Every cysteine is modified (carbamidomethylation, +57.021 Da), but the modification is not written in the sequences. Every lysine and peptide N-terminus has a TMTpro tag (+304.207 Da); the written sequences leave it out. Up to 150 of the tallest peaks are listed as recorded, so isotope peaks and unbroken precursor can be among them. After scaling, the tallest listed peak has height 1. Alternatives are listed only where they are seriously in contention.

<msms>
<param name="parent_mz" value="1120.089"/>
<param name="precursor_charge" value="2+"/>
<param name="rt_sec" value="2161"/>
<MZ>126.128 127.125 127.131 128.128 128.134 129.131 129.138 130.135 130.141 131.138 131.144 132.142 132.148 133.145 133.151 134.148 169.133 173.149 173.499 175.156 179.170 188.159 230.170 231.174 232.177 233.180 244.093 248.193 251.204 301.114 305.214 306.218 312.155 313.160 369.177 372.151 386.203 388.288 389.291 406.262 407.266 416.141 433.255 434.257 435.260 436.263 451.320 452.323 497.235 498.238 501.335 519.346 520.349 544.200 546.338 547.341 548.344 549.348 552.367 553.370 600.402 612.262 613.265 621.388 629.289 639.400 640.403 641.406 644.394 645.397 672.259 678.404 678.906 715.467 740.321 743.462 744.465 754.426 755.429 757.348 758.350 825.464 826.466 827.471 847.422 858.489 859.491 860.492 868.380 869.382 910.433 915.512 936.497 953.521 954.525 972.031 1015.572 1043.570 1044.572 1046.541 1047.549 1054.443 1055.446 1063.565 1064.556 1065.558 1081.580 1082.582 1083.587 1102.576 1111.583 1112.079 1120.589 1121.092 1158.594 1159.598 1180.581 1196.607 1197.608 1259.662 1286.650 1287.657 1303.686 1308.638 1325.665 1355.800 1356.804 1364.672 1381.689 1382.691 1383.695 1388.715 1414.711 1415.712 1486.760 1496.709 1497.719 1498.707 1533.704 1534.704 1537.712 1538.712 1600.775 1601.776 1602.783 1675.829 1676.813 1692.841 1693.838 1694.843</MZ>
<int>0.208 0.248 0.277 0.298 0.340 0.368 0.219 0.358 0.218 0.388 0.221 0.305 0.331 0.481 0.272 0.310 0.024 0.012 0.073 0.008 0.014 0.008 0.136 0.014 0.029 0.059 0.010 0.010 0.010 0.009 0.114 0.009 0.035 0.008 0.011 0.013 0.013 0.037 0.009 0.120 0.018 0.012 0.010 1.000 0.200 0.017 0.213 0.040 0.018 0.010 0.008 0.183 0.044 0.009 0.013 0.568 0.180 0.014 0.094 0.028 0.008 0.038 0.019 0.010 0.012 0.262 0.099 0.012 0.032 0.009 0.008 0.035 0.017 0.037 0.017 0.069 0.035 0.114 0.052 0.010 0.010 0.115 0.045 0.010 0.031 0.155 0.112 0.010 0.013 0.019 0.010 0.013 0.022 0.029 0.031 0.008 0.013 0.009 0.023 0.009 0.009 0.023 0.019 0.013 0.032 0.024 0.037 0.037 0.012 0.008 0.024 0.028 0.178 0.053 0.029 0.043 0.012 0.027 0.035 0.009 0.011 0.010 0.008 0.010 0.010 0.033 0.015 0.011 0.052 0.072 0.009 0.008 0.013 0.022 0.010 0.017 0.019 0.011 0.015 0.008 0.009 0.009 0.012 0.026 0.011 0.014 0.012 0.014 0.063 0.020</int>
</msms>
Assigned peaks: 126.128 reporter ion; 127.125 reporter ion; 127.131 reporter ion; 128.128 reporter ion; 128.134 reporter ion; 129.131 reporter ion; 129.138 reporter ion; 130.135 reporter ion; 130.141 reporter ion; 131.138 reporter ion; 131.144 reporter ion; 132.142 reporter ion; 132.148 reporter ion; 133.145 reporter ion; 133.151 reporter ion; 134.148 reporter ion; 244.093 internal QD; 301.114 internal DGQ; 305.214 intact tag; 306.218 intact tag isotope; 312.155 internal PVD; 313.160 internal PVD isotope; 369.177 internal PVDG; 372.151 internal QDQ; 406.262 a1; 407.266 a1 isotope; 416.141 internal DGQD; 434.257 b1; 435.260 b1 isotope; 436.263 b1 2nd isotope; 451.320 y1; 452.323 y1 isotope; 497.235 internal PVDGQ; 498.238 internal PVDGQ isotope; 519.346 a2; 520.349 a2 isotope; 547.341 b2; 548.344 b2 isotope; 549.348 b2 2nd isotope; 552.367 y2; 553.370 y2 isotope; 612.262 internal PVDGQD; 613.265 internal PVDGQD isotope; 621.388 y3-H2O; 639.400 y3; 640.403 y3 isotope; 641.406 y3 2nd isotope; 644.394 b3; 645.397 b3 isotope; 715.467 a4; 743.462 b4; 744.465 b4 isotope; 754.426 y4; 755.429 y4 isotope; 825.464 y5; 826.466 y5 isotope; 827.471 y5 2nd isotope; 858.489 b5; 859.491 b5 isotope; 860.492 b5 2nd isotope; 915.512 b6; 936.497 y6-NH3; 953.521 y6; 954.525 y6 isotope; 1015.572 a7; 1043.570 b7; 1063.565 y7-H2O; 1064.556 y7-NH3; 1065.558 y7-NH3 isotope; 1081.580 y7; 1082.582 y7 isotope; 1083.587 y7 2nd isotope; 1111.583 p-NH3^2+; 1112.079 p-NH3^2+ isotope; 1158.594 b8; 1196.607 y8; 1197.608 y8 isotope; 1286.650 b9; 1287.657 b9 isotope; 1364.672 y10-NH3; 1381.689 y10; 1382.691 y10 isotope; 1383.695 y10 2nd isotope; 1414.711 b10; 1415.712 b10 isotope; 1496.709 y11; 1497.719 y11 isotope; 1600.775 b12; 1692.841 y13
Candidates, best first: {"EIPVDGQDQQADSTK": "99%"}
Mods: only the fixed ones | Matched intensity: 88% | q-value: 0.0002 | Neutral mass: 2238.163 Da | Stretches of unproven order: none

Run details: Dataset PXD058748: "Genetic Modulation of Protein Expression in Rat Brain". Taxon: Rattus norvegicus. Sample conditions: material: whole brain. The digest was prepared with trypsin. Acquired on Orbitrap Fusion with HCD.